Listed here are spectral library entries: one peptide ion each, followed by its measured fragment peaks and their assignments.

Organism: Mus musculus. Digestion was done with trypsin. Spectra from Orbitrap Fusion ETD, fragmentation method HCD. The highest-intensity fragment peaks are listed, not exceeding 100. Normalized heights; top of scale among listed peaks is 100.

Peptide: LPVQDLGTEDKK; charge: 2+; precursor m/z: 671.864
120.0809|32
129.1022|64 [y1-18]
130.0864|22 [y1-17]
136.0758|23
147.1127|45 [y1]
169.1337|49 [int(PV-28)]
173.5729|67
173.5916|13
175.1189|35
177.1022|23
183.1492|31 [a2]
197.1284|31 [int(PV)]
199.1086|6
199.1801|8
201.1229|9 [int(DL-28)]
205.0974|33
211.1445|37 [b2]
214.1553|7
219.1120|8
219.1497|6
226.1190|13
229.1189|14 [int(DL)]
244.1326|8
244.1662|30
245.1144|7
260.1962|11
275.2085|44 [y2]
276.1353|27
300.1592|8
310.2142|12 [b3]
316.1504|9
317.2194|8
325.1883|23 [int(PVQ)]
343.1621|9 [int(VQD)]
365.2266|8
373.2795|6
390.2336|14 [y3]
395.2082|7
399.2108|10
413.2495|7
428.2843|7
438.2711|10 [b4]
440.2144|22 [int(PVQD)]
463.2289|6
480.2075|7
494.2231|10
494.7570|9
508.7566|8 [y9-17^2+]
519.2831|7 [y4]
525.3259|6
528.2505|8
549.2758|7
553.3015|22 [b5]
566.8007|7 [y10^2+]
606.3171|11 [y11-18^2+]
606.8155|14 [y11-17^2+]
615.3247|100 [y11^2+]
620.2697|7
623.3111|7
653.3439|9
654.3572|14
655.3856|7
659.3337|6 [y6-18]
662.8508|7 [prec-18^2+]
663.3470|18 [prec-17^2+]
666.3818|8 [b6]
677.3487|40 [y6]
691.3201|31
733.3541|11
748.4747|7
759.3248|9
778.4087|8
790.4340|42 [y7]
803.3448|9
820.3624|60
833.4268|8
851.4484|10
875.4419|10
885.5392|16
886.5302|9
887.4254|9
888.4639|6
896.4173|8
905.4593|53 [y8]
919.4294|44
955.4373|11
998.4866|9
1015.5131|20 [y9-18]
1016.4948|50 [y9-17]
1033.5192|67 [y9]
1066.4939|20
1067.5131|24
1068.5194|25 [b10]
1069.5018|11
1132.5891|63 [y10]
1137.5405|10
1138.5186|9
1229.6296|10 [y11]
1230.6398|13 [y11 isotope]
1280.5681|6
Conf.: firm, 99%

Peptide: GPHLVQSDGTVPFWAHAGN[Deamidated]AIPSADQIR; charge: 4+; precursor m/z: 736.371
120.0800|21 [immonium F]
129.1015|17
136.0748|21
147.1119|12
159.1120|38
173.1283|8
173.5679|34
173.5874|36
175.1177|12 [y1]
183.1483|23
185.0915|7
187.1071|26
201.1226|9
211.1429|39
213.1595|8
215.1385|7
217.1327|8
244.1643|11
249.1591|9
256.1659|8
258.1434|9 [int(GTV)]
277.1550|16
279.0965|21
297.1554|11 [int(VQS-18)]
310.2119|35
315.1655|12 [int(VQS)]
342.2016|12
348.1944|9
392.1809|37
393.7077|31 [y7^2+]
405.2181|9 [b4]
416.2611|15 [y3]
421.1719|9
431.2063|8 [int(PFW)]
463.2181|60
502.2430|11 [int(PFWA)]
504.2917|18 [b5]
506.2581|22
516.2398|9
531.2843|9 [y4]
534.2552|100
602.3216|15 [y5]
612.3307|9
632.3445|8 [b6]
639.3016|9 [int(PFWAH)]
647.3340|17
687.3776|8
689.3553|34 [y6]
710.3421|8 [int(PFWAHA)]
711.3555|11 [y14^2+]
719.3729|13 [b7]
720.3635|7
727.9021|9
774.3979|13
775.3928|13
786.4076|98 [y7]
796.4722|11
804.4269|28
834.4148|7 [b8]
847.9490|31
873.4713|7
878.4291|9
889.4701|8
891.4260|9 [b9]
898.4750|69
918.3842|12
921.4626|22
926.4576|25 [y17^2+]
933.5215|15
953.4323|20
970.5248|14 [y9]
974.4613|23 [b10-18]
976.5074|21
991.4843|7
992.4792|17 [b10]
1004.5562|19
1012.0375|28
1020.4836|7
1022.9788|7
1047.5048|7
1047.9896|7
1048.5150|8
1050.5077|26
1066.5071|14
1073.5409|9 [b11-18]
1074.5420|10 [b11-18 isotope]
1085.5631|8 [y10]
1091.5444|18 [b11]
1117.6367|8
1142.5781|17 [y11]
1143.5664|9
1144.6111|7
1163.5936|32
1213.6082|17 [y12]
1229.6301|9
1245.5609|7
1262.6576|25
1337.7346|18
1351.6823|8
1375.7461|7
Conf.: good, 90%

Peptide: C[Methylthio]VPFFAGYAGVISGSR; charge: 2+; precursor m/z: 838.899
120.0803|31 [immonium F]
129.1020|26
130.0858|6
136.0757|10 [immonium Y]
155.0813|6
157.7205|6
160.0282|5
169.0967|8
169.1331|9
173.5723|100
173.5914|23
175.1189|17 [y1]
185.0935|7
185.1646|6
201.1230|24
211.1460|8
215.1402|9
217.1335|36
221.0773|14 [a2]
229.1184|16
243.1365|8
245.1288|48 [y2-17]
249.1241|9
256.8445|8
283.1724|9
311.1703|13
346.1307|7 [b3]
359.1921|8
392.1966|21 [int(PFF)]
406.2057|9 [y4]
463.2358|9 [int(PFFA)]
486.2571|11
513.3571|13
519.2872|12 [y5]
539.3337|14
556.3140|11
577.3107|10
599.3464|13
612.3530|9
639.3700|22
655.3181|9
675.3797|38 [y7]
714.8665|11 [y14^2+]
746.4189|43 [y8]
790.4288|23
812.4195|9
884.5040|8
889.5013|9
896.3687|12
909.4760|26 [y9]
926.9634|8
966.5025|71 [y10]
986.5549|84
1037.5397|64 [y11]
1057.5927|29
1065.6056|9
1111.6066|15
1112.6322|14
1160.4899|12
1184.6088|66 [y12]
1294.7329|9
1305.7032|12
1306.7089|12
1331.6595|13 [y13]
1332.6758|17
1428.7170|15 [y14]
Conf.: firm, 99%

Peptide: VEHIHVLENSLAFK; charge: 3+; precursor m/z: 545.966
120.0802|57 [immonium F]
129.1017|45 [y1-18]
130.0856|29 [y1-17]
147.1122|47 [y1]
166.0603|15
173.5653|11
173.5843|31
185.1642|14
199.1800|45
201.1228|54 [a2]
209.1392|10 [int(HV-28)]
215.1381|8
223.1550|36 [int(HI-28)]
227.1750|19
229.1183|19 [b2]
233.1646|23
235.1186|31
237.1340|9 [int(HV)]
249.0981|11 [int(EH-18)]
251.1500|38 [int(HI)]
257.1609|9
258.1443|13
261.1594|11
267.1085|22 [int(EH)]
271.1442|11
276.1711|8 [y2-18]
286.1401|11
294.1813|53 [y2]
294.6664|20
295.1027|11
308.6639|31 [b5^2+]
313.1138|10
315.1664|9 [int(NSL)]
320.1241|17
332.2042|8
344.2007|13
350.2188|14 [int(IHV)]
358.1980|23 [b6^2+]
365.2176|47 [y3]
366.1769|46 [b3]
370.1987|24
378.2149|12
380.1932|22 [int(EHI)]
386.2032|12 [int(NSLA)]
388.2079|14 [int(HIH)]
405.2130|8
408.1880|11
414.7404|7 [b7^2+]
416.2613|8
426.1983|13
433.2096|8
465.7469|8
478.3019|16 [y4]
479.2618|50 [b4]
487.2711|13
489.7531|8
497.2978|16
499.2417|11
515.2548|7
517.2590|16
521.2634|9
536.2853|15 [b9^2+]
557.2926|10
565.3332|23 [y5]
570.7952|26 [b10-18^2+]
579.3195|14 [y10^2+]
579.8069|31
588.3264|47 [a5]
598.3100|11 [b5-18]
600.3633|10
616.3214|100 [b5]
662.3406|8
679.3782|46 [y6]
687.3860|12
696.3790|9
704.3930|16 [y12^2+]
704.8890|35
715.3900|43 [b6]
729.4053|10
743.4421|26
759.9066|11 [y13-18^2+]
768.9162|11 [y13^2+]
784.4222|10
790.4131|14 [y7-18]
791.4054|13
793.4229|9
808.4220|75 [y7]
828.4768|11 [b7]
841.4446|18
856.5278|38
859.4569|10
864.4612|10
921.5066|69 [y8]
957.5178|10 [b8]
978.5093|8
1020.5740|30 [y9]
1114.6040|7
1140.6005|10
1157.6364|40 [y10]
1159.6176|10
Conf.: firm, 99%

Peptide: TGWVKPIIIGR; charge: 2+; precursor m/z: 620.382
120.0808|11
129.1023|22
130.0652|2
130.0862|3
136.0757|7
147.1130|8
158.0934|2 [y1-17]
159.0776|3 [b2]
159.0919|41 [immonium W]
173.1287|2
173.5673|6
173.5861|10
175.1190|10 [y1]
183.1492|3 [int(PI-28)]
187.0870|4
187.1436|2
199.1817|2
201.1248|2
203.1195|3
211.1446|4 [int(PI)]
215.1407|2
219.0802|3
228.0989|2
228.1345|2
228.1720|7 [int(VK)]
232.1410|2 [y2]
240.0993|2
242.1504|3
244.1094|3 [int(GW)]
244.1672|4
247.0759|14
249.0717|2
249.0993|4
251.1234|3
258.1624|4 [int(WV-28)]
260.1980|10
266.1261|4
267.1105|10
272.1700|2
275.1723|2
276.1677|2
279.1369|2
280.1389|3
286.1563|2 [int(WV)]
287.1729|2
288.2041|2
324.2308|3 [int(PII)]
341.2202|2
345.1577|36 [b3]
345.2286|2 [y3]
360.1609|15
361.1088|2
361.1633|21
362.1599|7
373.2821|3
374.2393|2
375.2007|2
377.1580|8
390.2680|2
395.1695|20
398.7762|6 [y7^2+]
407.2052|4
416.2297|4 [a4]
435.2773|2
444.2268|6 [b4]
457.2649|2
458.3114|3 [y4]
462.2462|2
474.2515|5
480.2538|2
490.2447|8
505.3271|5
508.2558|22
510.3039|2
520.2949|2
541.3446|4
541.8544|2
546.2949|2
569.8633|4 [y10^2+]
571.3961|3 [y5]
576.3220|2
593.3456|4
603.3235|4
611.8647|2
651.4274|3 [y6-17]
659.3716|2
662.3319|5
668.4503|100 [y6]
704.3781|3
779.5219|3 [y7-17]
796.5470|40 [y7]
801.4801|2
815.4091|2
832.4363|2
833.4369|4
895.6149|22 [y8]
944.4595|2
961.5020|3
1000.5425|4
1013.4912|2
Conf.: firm, 99%